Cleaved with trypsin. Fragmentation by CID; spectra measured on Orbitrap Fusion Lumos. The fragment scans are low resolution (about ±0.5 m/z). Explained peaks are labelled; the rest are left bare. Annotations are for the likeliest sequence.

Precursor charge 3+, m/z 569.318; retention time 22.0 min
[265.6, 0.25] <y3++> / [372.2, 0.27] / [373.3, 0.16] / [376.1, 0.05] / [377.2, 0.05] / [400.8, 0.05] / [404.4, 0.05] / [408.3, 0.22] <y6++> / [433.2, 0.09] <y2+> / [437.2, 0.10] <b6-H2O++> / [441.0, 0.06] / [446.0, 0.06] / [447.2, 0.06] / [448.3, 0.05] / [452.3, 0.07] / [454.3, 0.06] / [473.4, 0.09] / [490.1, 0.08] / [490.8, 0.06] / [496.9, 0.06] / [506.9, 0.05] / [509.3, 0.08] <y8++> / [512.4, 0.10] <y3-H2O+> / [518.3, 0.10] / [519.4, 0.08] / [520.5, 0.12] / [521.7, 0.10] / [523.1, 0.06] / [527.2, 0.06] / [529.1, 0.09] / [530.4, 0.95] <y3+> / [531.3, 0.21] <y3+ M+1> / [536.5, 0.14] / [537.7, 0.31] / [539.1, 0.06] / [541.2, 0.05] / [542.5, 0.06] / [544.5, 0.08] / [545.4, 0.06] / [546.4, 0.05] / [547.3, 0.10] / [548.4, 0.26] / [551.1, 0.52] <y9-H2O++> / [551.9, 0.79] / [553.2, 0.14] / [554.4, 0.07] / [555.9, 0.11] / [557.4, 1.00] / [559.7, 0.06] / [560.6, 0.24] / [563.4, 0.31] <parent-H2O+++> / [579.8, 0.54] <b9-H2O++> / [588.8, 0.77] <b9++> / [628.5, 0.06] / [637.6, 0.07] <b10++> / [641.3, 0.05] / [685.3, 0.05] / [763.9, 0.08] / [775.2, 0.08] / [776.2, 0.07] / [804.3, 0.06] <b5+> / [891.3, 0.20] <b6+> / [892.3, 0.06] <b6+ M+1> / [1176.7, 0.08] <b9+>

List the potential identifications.
TK(tmt)ETDSPSTPGK(tmt) [99%]

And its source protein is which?
Retinoic acid-induced protein 1 (RAI1, Q7Z5J4), residues 1128 to 1139.

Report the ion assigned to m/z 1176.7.
The peak at m/z 1176.7 is assigned to b9+, which represents the first 9 residues (TKETDSPST), charge 1+.

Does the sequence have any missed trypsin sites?
1 altogether: after K2.